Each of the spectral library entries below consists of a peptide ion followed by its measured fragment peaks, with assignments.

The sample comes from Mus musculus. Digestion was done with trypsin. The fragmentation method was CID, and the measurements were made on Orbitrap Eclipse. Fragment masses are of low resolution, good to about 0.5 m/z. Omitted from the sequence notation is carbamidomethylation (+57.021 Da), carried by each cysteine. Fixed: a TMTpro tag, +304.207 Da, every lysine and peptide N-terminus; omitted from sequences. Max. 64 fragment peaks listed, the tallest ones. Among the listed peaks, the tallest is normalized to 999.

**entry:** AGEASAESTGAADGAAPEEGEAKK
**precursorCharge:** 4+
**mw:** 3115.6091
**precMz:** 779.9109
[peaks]
(451.43,30) y1
(499.55,48)
(523.16,16)
(542.44,20)
(545.65,19)
(562.24,18)
(570.87,27) y5^2
(574.29,81)
(574.98,42)
(583.55,38)
(618.88,159) b11^2
(619.77,21)
(631.25,17)
(633.41,39) b4
(645.35,19)
(654.60,154) b12^2
(702.58,43)
(703.43,29)
(704.18,25)
(711.92,35) b13^2
(720.31,34) b5
(721.20,29)
(721.83,20)
(731.42,40)
(740.34,119) b14^2
(741.01,22)
(747.64,21)
(748.63,999) y8^2
(750.09,28)
(758.64,36)
(760.23,29)
(766.65,82)
(791.39,38) b6
(802.87,27)
(810.76,17)
(811.58,190) b16^2
(812.47,28)
(819.35,49)
(820.09,76)
(831.30,20)
(841.95,19)
(848.00,178) y11^2
(848.55,155)
(849.18,23)
(889.25,18)
(905.75,329) y12^2
(920.44,119) b7
(921.43,62) b7 iso1
(922.54,26)
(932.31,27)
(941.01,93) y13^2
(941.49,51)
(941.88,50)
(942.95,67)
(976.71,51) y14^2
(989.40,29)
(1005.20,67) y15^2
(1007.43,24) b8
(1067.91,37)
(1068.50,18)
(1090.47,18)
(1108.65,20)
(1109.52,18)
(1405.34,17)
$$$$
Chance of being right: 99%

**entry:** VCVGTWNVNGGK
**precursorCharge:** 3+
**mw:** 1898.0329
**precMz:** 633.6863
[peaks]
(301.17,20)
(340.27,31) y4^2
(389.79,33) y5^2
(438.12,22)
(446.84,32) y6^2
(451.33,76) y1
(495.21,39)
(504.30,44) b6^2
(508.38,108) y2
(530.86,30)
(547.44,19)
(552.40,55)
(561.44,159) b7^2
(565.11,187)
(565.95,19)
(566.57,23)
(588.30,18)
(596.79,45)
(598.42,27)
(601.84,61) b8-18^2
(606.66,55)
(610.13,24)
(610.94,999) b8^2
(612.56,695)
(613.34,79)
(615.97,38)
(616.60,31)
(617.76,86)
(618.95,15)
(622.13,425)
(623.39,22)
(625.55,15)
(644.38,30)
(659.30,52)
(661.36,24) y4-18
(662.35,131) y4-17
(663.50,55)
(667.80,51)
(678.28,27)
(679.48,430) y4
(687.82,22)
(694.00,16)
(696.29,163) b10^2
(715.78,14)
(716.34,17)
(720.40,23) b4
(725.00,34) b11^2
(761.46,49) y5-17
(778.53,40) y5
(803.36,30)
(821.45,94) b5
(822.51,15) b5 iso1
(869.90,17)
(875.38,21)
(892.37,31)
(1007.47,65) b6
(1105.35,43)
(1106.69,17)
(1109.52,19)
(1110.65,28)
(1111.67,23)
(1112.34,20)
(1121.58,49) b7
(1220.69,30) b8
$$$$
Chance of being right: 99%